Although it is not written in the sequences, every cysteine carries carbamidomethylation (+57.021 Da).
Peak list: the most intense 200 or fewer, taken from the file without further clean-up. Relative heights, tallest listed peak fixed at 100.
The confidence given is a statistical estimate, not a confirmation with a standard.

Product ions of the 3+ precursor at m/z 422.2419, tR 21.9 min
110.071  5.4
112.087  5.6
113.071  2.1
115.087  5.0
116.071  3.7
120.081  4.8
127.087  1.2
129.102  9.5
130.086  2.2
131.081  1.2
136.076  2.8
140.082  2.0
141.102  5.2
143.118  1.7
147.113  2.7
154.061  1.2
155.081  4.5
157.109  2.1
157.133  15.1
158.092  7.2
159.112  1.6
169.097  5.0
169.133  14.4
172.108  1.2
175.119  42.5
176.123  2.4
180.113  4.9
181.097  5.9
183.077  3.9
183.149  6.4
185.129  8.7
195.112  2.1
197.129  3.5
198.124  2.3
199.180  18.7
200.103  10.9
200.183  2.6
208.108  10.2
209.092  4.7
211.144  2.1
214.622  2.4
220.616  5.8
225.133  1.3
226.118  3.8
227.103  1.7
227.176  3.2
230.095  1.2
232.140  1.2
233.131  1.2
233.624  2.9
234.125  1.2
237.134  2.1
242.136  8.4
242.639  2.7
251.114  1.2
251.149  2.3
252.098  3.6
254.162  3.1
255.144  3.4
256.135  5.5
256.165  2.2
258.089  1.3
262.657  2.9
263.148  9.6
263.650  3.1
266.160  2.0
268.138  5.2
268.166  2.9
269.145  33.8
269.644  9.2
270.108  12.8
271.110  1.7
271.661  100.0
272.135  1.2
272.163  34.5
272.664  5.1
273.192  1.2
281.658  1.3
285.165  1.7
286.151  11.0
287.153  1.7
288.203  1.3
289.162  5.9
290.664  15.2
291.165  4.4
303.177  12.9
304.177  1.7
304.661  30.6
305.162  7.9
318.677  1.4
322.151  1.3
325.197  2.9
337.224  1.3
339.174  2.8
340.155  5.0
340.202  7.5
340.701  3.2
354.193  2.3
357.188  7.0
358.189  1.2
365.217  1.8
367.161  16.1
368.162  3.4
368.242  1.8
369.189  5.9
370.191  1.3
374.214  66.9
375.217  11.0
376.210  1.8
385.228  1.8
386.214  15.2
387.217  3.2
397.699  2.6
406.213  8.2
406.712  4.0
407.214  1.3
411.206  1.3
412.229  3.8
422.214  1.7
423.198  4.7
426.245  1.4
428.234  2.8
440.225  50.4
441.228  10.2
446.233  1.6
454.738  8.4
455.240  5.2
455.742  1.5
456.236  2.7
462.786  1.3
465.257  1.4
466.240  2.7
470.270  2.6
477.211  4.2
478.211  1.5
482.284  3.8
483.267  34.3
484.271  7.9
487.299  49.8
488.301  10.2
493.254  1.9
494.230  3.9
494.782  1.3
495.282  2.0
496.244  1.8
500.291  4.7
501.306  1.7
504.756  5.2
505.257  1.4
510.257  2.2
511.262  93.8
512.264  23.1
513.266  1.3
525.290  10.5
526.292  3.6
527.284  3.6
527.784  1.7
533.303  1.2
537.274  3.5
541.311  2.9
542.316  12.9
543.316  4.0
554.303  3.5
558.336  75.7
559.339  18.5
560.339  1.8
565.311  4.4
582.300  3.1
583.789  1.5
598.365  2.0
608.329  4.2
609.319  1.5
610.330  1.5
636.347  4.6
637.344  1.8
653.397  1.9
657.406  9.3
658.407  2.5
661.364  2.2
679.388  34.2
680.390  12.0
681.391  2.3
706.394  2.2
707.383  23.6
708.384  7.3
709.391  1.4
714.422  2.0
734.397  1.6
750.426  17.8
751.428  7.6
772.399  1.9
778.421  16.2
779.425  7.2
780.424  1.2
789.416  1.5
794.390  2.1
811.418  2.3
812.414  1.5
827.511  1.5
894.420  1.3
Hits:
  APRDAPVALAQR: 99%
Modifications: none; Monoisotopic mass: 1263.7048 Da; Observed mass: 1263.704 Da
Peak assignments: immonium R-NH3 112.087, a2+ 141.102, y1-H2O+ 157.109, int. AL-CO 157.133, y1-NH3+ 158.092, b2+ 169.097, int. PV-CO 169.133, int. AQ-CO 172.108, y1+ 175.119, y1+ 13C 176.123, int. AL 185.129, int. PV 197.129, int. AQ 200.103, b4++ 220.616, int. PR 254.162, b5++ 256.135, int. ALA 256.165, int. APV 268.166, int. RD 272.135, y2-H2O+ 285.165, y2-NH3+ 286.151, y2-NH3+ 13C 287.153, y2+ 303.177, b6++ 304.661, b6++ 13C 305.162, b3+ 325.197, b7++ 354.193, y3-NH3+ 357.188, y3-NH3+ 13C 358.189, int. PRD 369.189, int. PRD 13C 370.191, y3+ 374.214, y3+ 13C 375.217, a4+ 412.229, b4+ 440.225, b4+ 13C 441.228, y4-NH3+ 470.270, a5+ 483.267, a5+ 13C 484.271, y4+ 487.299, y4+ 13C 488.301, b5-H2O+ 493.254, b5-NH3+ 494.230, b5+ 511.262, b5+ 13C 512.264, b5+ 13C2 513.266, int. PRDAP 537.274, y5-NH3+ 541.311, y5+ 558.336, y5+ 13C 559.339, y5+ 13C2 560.339, int. PRDAPV 636.347, y6+ 657.406, y6+ 13C 658.407, a7+ 679.388, a7+ 13C 680.390, a7+ 13C2 681.391, b7+ 707.383, b7+ 13C 708.384, b7+ 13C2 709.391, a8+ 750.426, a8+ 13C 751.428, b8+ 778.421, b8+ 13C 779.425, b8+ 13C2 780.424

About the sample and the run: The sample: run type: standard. The experiment used HCD for fragmentation. These are synthetic peptides, not a digest.